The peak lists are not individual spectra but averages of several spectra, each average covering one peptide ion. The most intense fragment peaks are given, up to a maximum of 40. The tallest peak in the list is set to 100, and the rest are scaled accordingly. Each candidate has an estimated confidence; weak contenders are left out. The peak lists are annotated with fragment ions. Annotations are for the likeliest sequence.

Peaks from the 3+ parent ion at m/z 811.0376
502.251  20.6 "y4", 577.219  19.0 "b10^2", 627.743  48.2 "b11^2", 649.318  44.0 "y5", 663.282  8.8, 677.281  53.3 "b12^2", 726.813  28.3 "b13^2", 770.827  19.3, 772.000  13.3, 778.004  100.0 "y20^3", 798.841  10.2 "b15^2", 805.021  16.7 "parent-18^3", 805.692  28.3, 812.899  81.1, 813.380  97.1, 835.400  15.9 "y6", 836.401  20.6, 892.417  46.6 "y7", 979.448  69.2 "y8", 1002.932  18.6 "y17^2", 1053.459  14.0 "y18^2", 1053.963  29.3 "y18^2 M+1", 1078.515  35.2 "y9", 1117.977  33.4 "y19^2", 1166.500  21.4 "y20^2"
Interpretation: VPETEANC[+57.0215]HDTVVSGWFTEPR, very strong, 99%
PTMs: carbamidomethylation on C8
Intensity explained: 70%
Stretches of unproven order: E5-D10, T18-R21

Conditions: The sample derives from Zea mays. Note that fragmentation was by CID.